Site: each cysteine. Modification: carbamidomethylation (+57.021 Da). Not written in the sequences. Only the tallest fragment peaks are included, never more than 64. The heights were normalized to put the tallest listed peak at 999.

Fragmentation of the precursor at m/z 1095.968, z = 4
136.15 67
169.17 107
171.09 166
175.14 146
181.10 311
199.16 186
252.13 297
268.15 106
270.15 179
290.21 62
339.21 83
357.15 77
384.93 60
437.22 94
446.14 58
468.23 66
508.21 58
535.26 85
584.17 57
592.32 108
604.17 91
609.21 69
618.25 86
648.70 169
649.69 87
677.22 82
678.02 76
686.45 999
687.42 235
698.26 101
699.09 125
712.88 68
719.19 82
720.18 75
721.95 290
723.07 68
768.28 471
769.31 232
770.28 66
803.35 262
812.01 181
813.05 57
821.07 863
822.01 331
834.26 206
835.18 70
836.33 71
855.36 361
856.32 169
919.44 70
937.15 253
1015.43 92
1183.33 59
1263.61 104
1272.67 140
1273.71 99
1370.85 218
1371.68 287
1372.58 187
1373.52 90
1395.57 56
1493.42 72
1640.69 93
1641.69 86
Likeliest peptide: TPSCSADDYADLVFDCADSQHSTPVPTAPTSACSPSFFDR picked at isotope +1, probability 90%
PTMs: only the fixed ones
Monoisotopic mass: 4378.8365 Da
Explained intensity: 68%
Neutral mass: 4379.843 Da (M+1 peak)
Residues whose order the peaks leave open: T1-P2, S3-C4, S5-A6, Y9-D11, F14-T23, P24-V25, P26-T27, P29-A32, P35-S36
Fragment ions:
686.45 y12²⁺
821.07 y15²⁺
768.28 y6
855.36 y7
181.10 b2-H2O
721.95 y13²⁺
1371.68 y12
769.31 y6+i
1370.85 b25²⁺
834.26 b8
1372.58 y12+i
199.16 b2
648.70 b12²⁺
856.32 y7+i
171.09 a2
175.14 y1
1272.67 b23²⁺
592.32 b11²⁺
268.15 b3-H2O
1263.61 b23-H2O²⁺
698.26 b13²⁺
437.22 y3
1640.69 y15
1015.43 y8
604.17 b6
1641.69 y15+i
719.19 b7
1493.42 y27²⁺
835.18 b8+i
136.15 Imm-Y
290.21 y2
384.93 y6²⁺
1183.33 b11
446.14 b4
508.21 y8²⁺
584.17 y4
1395.57 b13

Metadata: The protein sample was treated with trypsin for digestion. Tandem mass spectra were obtained by HCD. The fragment scans are low resolution (about ±0.5 m/z).